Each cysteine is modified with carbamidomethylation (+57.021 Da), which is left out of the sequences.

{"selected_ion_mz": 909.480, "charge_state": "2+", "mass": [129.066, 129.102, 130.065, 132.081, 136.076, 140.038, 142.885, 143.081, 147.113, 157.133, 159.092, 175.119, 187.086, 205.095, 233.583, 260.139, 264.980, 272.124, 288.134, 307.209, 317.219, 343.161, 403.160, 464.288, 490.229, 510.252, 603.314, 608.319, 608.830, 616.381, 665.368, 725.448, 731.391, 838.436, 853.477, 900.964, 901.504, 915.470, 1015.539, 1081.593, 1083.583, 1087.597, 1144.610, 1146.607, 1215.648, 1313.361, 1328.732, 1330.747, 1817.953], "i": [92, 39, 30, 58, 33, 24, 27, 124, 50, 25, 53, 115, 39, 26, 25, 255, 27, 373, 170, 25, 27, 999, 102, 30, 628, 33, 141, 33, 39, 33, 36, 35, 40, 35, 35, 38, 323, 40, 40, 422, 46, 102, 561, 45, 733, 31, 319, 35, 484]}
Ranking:
#1 (carb)-VEAFIAGWGLDEALKR (prob. 90%)
Molecular formula: C83H128N22O24; Calculated monoisotopic mass: 1816.9472 Da; Backbone bonds with an ion: 10 of 15; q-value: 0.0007; Species: Nematostella vectensis; Neutral mass: 1816.945 Da; Residues the ladder does not order: G9-D11, E12-K15
Matched peaks: 129.066 AG internal, 143.081 b1, 159.092 Imm-W, 175.119 y1, 272.124 b2, 343.161 b3, 490.229 b4, 603.314 b5, 616.381 y5, 838.436 y15++, 900.964 precursor-NH3++, 901.504 y8, 1087.597 y9, 1144.610 y10, 1215.648 y11, 1328.732 y12, 1817.953 precursor

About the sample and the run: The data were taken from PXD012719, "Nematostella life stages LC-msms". The sample material stems from Nematostella vectensis. Proteolytic enzyme: trypsin. Instrument | Q Exactive. Multiply charged fragments may be listed at their singly charged m/z, since the data were charge-deconvoluted.